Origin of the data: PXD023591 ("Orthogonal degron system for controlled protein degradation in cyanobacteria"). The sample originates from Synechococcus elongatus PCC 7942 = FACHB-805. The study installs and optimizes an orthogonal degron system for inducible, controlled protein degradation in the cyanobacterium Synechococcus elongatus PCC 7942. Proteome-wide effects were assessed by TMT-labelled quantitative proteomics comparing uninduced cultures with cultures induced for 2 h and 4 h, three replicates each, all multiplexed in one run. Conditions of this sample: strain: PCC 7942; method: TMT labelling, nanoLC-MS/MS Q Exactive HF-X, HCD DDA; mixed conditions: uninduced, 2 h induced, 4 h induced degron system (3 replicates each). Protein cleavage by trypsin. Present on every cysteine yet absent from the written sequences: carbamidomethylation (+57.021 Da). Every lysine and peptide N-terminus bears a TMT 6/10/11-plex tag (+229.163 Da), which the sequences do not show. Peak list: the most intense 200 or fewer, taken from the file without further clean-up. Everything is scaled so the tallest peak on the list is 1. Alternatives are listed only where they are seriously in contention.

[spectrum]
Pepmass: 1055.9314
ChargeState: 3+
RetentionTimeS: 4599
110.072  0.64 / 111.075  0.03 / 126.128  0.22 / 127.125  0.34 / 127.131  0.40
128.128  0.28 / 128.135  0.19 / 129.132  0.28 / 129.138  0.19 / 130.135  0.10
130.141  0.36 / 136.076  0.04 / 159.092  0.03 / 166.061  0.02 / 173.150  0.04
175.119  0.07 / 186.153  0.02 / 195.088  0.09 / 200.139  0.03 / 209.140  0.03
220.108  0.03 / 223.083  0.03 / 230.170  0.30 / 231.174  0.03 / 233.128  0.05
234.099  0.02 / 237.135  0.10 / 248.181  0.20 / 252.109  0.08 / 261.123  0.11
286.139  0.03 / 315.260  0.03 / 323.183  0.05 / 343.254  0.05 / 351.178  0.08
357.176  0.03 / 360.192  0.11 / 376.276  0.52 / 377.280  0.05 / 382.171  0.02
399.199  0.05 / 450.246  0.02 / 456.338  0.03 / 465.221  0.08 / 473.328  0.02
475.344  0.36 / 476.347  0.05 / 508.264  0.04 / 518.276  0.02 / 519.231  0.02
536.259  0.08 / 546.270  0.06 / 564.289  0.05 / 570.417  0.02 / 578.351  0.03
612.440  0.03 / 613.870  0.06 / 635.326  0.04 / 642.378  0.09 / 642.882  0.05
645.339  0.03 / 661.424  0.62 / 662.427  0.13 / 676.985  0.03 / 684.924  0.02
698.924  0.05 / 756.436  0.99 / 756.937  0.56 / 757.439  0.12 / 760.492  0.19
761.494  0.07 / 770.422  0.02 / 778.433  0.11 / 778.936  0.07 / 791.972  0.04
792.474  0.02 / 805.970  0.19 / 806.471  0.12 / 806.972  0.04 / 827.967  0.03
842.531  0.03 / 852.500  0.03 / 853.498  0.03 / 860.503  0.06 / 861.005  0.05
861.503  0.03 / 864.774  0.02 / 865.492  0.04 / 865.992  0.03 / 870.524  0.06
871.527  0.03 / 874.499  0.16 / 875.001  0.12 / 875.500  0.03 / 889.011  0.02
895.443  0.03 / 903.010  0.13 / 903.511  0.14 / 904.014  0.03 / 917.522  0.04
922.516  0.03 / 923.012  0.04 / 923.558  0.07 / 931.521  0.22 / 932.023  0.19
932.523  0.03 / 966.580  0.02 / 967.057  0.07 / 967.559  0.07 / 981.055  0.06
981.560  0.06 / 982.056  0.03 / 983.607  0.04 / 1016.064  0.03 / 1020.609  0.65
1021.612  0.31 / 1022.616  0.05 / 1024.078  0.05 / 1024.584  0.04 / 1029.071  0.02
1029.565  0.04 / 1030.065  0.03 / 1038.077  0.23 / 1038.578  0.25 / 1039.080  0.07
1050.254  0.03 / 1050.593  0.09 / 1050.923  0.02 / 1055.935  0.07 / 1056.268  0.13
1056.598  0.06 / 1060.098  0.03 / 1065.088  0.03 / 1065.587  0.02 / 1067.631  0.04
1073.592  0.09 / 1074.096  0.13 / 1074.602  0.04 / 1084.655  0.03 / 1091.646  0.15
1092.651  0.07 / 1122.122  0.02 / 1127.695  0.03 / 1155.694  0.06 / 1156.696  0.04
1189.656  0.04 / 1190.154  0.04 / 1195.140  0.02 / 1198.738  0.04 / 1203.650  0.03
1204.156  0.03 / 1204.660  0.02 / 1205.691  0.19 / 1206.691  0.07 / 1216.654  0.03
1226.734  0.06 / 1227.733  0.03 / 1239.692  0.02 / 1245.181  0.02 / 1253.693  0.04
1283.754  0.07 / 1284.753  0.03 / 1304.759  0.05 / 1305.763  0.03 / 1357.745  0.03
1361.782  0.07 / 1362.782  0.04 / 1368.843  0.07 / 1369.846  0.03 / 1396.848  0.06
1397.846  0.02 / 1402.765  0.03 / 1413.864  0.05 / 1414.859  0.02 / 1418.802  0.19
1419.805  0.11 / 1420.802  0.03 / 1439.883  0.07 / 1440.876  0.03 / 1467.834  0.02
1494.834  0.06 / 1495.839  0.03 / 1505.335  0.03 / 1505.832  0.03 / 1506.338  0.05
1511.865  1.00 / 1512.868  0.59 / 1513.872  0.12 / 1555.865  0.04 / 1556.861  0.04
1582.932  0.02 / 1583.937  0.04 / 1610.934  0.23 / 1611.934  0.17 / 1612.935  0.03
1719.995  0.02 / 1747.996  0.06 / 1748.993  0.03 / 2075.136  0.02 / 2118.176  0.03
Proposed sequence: IIREELTAAGLDVHGGVNAPYVWVK
Probability correct: 0.99
Other contenders: none
Molecular formula: C140[13C]8H235N35[15N]2O39 | Calculated monoisotopic mass: 3164.7752 Da | Bonds covered: 23 of 24 | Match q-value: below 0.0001 | Protein match: LL-diaminopimelate aminotransferase (dapL, Q31PY6) | Location: 327-351 | Measured neutral mass: 3164.772 Da | Residues the ladder does not order: none
Interpreted peaks: 110.072 = immonium H, 111.075 = immonium H iso1, 126.128 = tag reporter, 127.125 = tag reporter, 127.131 = tag reporter, 128.128 = tag reporter, 128.135 = tag reporter, 129.132 = tag reporter, 129.138 = tag reporter, 130.135 = tag reporter, 130.141 = tag reporter, 136.076 = immonium Y, 159.092 = immonium W, 195.088 = int(HG), 209.140 = int(VH-CO), 230.170 = whole tag, 231.174 = whole tag iso1, 233.128 = int(PY-CO), 237.135 = int(VH), 252.109 = int(HGG), 261.123 = int(PY), 286.139 = int(GLD), 315.260 = a1, 343.254 = b1, 351.178 = int(VHGG), 357.176 = int(AGLD), 360.192 = int(PYV), 376.276 = y1, 377.280 = y1 iso1, 456.338 = b2, 475.344 = y2, 476.347 = y2 iso1, 546.270 = int(PYVW), 578.351 = b8²⁺, 612.440 = b3, 613.870 = b9²⁺, 642.378 = b10²⁺, 642.882 = b10²⁺ iso1, 645.339 = int(PYVWV), 661.424 = y3, 662.427 = y3 iso1, 698.924 = b11²⁺, 756.436 = b12²⁺, 756.937 = b12²⁺ iso1, 757.439 = b12²⁺ iso2, 760.492 = y4, 761.494 = y4 iso1, 778.433 = y12²⁺, 778.936 = y12²⁺ iso1, 805.970 = b13²⁺, 806.471 = b13²⁺ iso1, 806.972 = b13²⁺ iso2, 827.967 = y13²⁺, 842.531 = a5, 853.498 = b5-NH3, 865.492 = b14-H2O²⁺, 865.992 = b14-H2O²⁺ iso1, 870.524 = b5, 871.527 = b5 iso1, 874.499 = b14²⁺, 875.001 = b14²⁺ iso1, 875.500 = b14²⁺ iso2, 903.010 = b15²⁺, 903.511 = b15²⁺ iso1, 904.014 = b15²⁺ iso2, 922.516 = b16-H2O²⁺, 923.012 = b16-NH3²⁺, 923.558 = y5, 931.521 = b16²⁺, 932.023 = b16²⁺ iso1, 932.523 = b16²⁺ iso2, 966.580 = b6-NH3, 981.055 = b17²⁺, 981.560 = b17²⁺ iso1, 982.056 = b17²⁺ iso2, 983.607 = b6, 1020.609 = y6, 1021.612 = y6 iso1, 1022.616 = y6 iso2, 1029.071 = b18-H2O²⁺, 1029.565 = b18-NH3²⁺, 1030.065 = b18-NH3²⁺ iso1, 1038.077 = b18²⁺, 1038.578 = b18²⁺ iso1, 1039.080 = b18²⁺ iso2, 1050.254 = precursor-NH3³⁺, 1050.593 = precursor-NH3³⁺ iso1, 1050.923 = precursor-NH3³⁺ iso2, 1055.935 = precursor³⁺, 1056.268 = precursor³⁺ iso1, 1056.598 = precursor³⁺ iso2, 1065.088 = b19-NH3²⁺, 1065.587 = b19-NH3²⁺ iso1, 1067.631 = b7-NH3, 1073.592 = b19²⁺, 1074.096 = b19²⁺ iso1, 1074.602 = b19²⁺ iso2, 1084.655 = b7, 1091.646 = y7, 1092.651 = y7 iso1, 1122.122 = b20²⁺, 1127.695 = a8, 1155.694 = b8, 1156.696 = b8 iso1, 1195.140 = b21-NH3²⁺, 1198.738 = a9, 1203.650 = b21²⁺, 1204.156 = b21²⁺ iso1, 1204.660 = b21²⁺ iso2, 1205.691 = y8, 1206.691 = y8 iso1, 1226.734 = b9, 1227.733 = b9 iso1, 1283.754 = b10, 1284.753 = b10 iso1, 1304.759 = y9, 1305.763 = y9 iso1, 1361.782 = y10, 1362.782 = y10 iso1, 1368.843 = a11, 1369.846 = a11 iso1, 1396.848 = b11, 1397.846 = b11 iso1, 1418.802 = y11, 1419.805 = y11 iso1, 1420.802 = y11 iso2, 1494.834 = b12-NH3, 1495.839 = b12-NH3 iso1, 1511.865 = b12, 1512.868 = b12 iso1, 1513.872 = b12 iso2, 1555.865 = y12, 1556.861 = y12 iso1, 1582.932 = a13, 1583.937 = a13 iso1, 1610.934 = b13, 1611.934 = b13 iso1, 1612.935 = b13 iso2, 1719.995 = a14, 1747.996 = b14, 1748.993 = b14 iso1, 2075.136 = b18